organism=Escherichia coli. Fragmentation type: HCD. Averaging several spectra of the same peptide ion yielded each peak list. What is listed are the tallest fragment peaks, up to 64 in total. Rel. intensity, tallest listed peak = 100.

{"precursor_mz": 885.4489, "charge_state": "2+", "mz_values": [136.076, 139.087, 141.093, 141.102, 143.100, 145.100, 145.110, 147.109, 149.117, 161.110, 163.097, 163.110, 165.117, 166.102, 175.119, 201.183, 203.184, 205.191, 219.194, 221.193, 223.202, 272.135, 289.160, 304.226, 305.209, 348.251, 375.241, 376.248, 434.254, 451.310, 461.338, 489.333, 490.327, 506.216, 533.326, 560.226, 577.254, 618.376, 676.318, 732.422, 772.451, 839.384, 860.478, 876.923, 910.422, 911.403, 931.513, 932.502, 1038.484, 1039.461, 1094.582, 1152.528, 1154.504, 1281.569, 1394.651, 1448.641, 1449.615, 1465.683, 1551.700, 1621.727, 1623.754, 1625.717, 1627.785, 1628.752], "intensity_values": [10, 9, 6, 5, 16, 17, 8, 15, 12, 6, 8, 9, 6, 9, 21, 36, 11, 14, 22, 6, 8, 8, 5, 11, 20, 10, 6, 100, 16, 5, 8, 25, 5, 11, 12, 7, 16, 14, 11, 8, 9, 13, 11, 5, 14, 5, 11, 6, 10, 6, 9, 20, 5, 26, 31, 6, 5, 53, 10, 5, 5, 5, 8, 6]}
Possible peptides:
1. [+304.2054]-AIENQAYVAGC[+57.0215]NR - 99%
PTMs: an iTRAQ 8-plex tag on the N-terminus and carbamidomethylation on C11 | Theoretical neutral mass: 1768.8833 Da | Species: Escherichia coli | Residues whose order the peaks leave open: G10-C11
Fragment annotation: 175.119 (y1), 289.160 (y2), 506.216 (y4), 577.254 (y5), 676.318 (y6), 839.384 (y7), 910.422 (y8), 1038.484 (y9), 1152.528 (y10), 1281.569 (y11), 1394.651 (y12), 376.248 (b1), 489.333 (b2), 618.376 (b3), 732.422 (b4), 860.478 (b5), 931.513 (b6), 1094.582 (b7), 272.135 (y2-NH3), 560.226 (y5-NH3), 348.251 (a1), 461.338 (a2), 136.076 (immonium Y), 305.209 (tag ion), 932.502 (b6 13C)